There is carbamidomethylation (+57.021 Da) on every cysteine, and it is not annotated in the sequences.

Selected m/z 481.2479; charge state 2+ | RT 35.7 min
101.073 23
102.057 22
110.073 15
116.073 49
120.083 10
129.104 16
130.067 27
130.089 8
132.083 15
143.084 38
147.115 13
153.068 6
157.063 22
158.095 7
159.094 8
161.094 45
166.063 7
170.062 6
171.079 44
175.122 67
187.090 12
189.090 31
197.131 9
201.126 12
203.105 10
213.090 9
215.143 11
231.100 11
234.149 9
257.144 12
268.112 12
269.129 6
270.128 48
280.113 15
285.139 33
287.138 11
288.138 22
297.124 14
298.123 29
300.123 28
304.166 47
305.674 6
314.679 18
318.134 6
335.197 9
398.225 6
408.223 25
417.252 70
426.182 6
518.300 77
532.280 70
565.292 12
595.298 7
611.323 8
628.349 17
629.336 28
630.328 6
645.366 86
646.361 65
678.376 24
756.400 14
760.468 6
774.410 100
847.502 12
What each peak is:
m/z 175.122: y1
m/z 304.166: y2
m/z 417.252: y3
m/z 518.300: y4
m/z 646.361: y5
m/z 158.095: y1-17
m/z 287.138: y2-17
m/z 628.349: y5-18
m/z 629.336: y5-17
m/z 314.679: y5-18^2
m/z 298.123: b2-18
m/z 426.182: b3-18
m/z 102.057: a1
m/z 288.138: a2
m/z 101.073: immonium Q
m/z 159.094: immonium W
Putative peptide: EWQTIER (confidence 0.99)
Theoretical neutral mass: 960.4665 Da
Mass error: +15.3 ppm
Intensity explained: 34%
Bond coverage: 5 of 6
Measured neutral mass: 960.481 Da
Residues whose order the peaks leave open: E1-W2
Probable second peptide in the scan: FHITETSK, charge 2, m/z 481.76; its peaks: y1 147.115, y2 234.149, b2 285.139, y3 335.197, b3 398.225, y5 565.292, y6 678.376

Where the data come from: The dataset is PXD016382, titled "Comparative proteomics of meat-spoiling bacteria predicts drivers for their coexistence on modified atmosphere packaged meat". Sample details: material: bacterial cells; medium: meat simulation medium; time: exponential growth phase. Digestion: trypsin. Spectra from Q Exactive HF-X, fragmentation method HCD.